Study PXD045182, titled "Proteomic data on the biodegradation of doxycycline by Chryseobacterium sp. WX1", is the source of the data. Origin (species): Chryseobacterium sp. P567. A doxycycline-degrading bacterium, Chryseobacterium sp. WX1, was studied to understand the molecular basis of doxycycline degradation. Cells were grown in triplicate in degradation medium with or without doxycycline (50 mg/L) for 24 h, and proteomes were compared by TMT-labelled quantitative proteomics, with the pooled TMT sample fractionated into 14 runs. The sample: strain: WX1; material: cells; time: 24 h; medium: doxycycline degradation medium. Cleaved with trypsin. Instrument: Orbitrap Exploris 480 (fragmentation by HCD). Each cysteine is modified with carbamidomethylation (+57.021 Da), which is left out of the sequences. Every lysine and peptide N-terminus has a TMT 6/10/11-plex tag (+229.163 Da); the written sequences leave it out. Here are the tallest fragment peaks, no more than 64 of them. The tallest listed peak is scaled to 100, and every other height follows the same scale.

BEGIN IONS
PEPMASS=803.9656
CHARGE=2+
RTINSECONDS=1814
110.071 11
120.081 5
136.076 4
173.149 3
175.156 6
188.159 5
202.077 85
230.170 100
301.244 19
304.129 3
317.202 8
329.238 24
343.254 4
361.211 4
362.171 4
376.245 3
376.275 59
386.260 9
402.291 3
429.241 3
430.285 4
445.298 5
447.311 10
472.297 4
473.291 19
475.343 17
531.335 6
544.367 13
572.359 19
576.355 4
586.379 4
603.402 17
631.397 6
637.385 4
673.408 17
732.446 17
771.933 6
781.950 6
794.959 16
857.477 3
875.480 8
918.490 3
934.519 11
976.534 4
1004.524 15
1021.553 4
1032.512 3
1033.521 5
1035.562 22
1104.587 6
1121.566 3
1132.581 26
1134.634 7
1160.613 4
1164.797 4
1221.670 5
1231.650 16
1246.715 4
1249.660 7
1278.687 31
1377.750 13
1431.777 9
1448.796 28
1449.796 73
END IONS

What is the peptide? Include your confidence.
VGSVTW[Oxidation]EQVK
Estimated probability: 90%

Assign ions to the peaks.
* 230.170 = tag ion
* 301.244 = a1
* 304.129 = internal TW[Oxidation]
* 329.238 = b1
* 376.275 = y1
* 386.260 = b2
* 445.298 = a3
* 473.291 = b3
* 475.343 = y2
* 544.367 = a4
* 572.359 = b4
* 586.379 = y3-NH3
* 603.402 = y3
* 673.408 = b5
* 732.446 = y4
* 794.959 = precursor-H2O²⁺
* 857.477 = b6-H2O
* 875.480 = b6
* 934.519 = y5
* 976.534 = a7
* 1004.524 = b7
* 1035.562 = y6
* 1104.587 = a8
* 1132.581 = b8
* 1134.634 = y7
* 1221.670 = y8
* 1231.650 = b9
* 1278.687 = y9

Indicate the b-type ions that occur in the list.
b1, b2, b3, b4, b5, b6, b7, b8 and b9.

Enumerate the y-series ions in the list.
y1, y2, y3, y4, y5, y6, y7, y8 and y9.

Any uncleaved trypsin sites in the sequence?
It has none.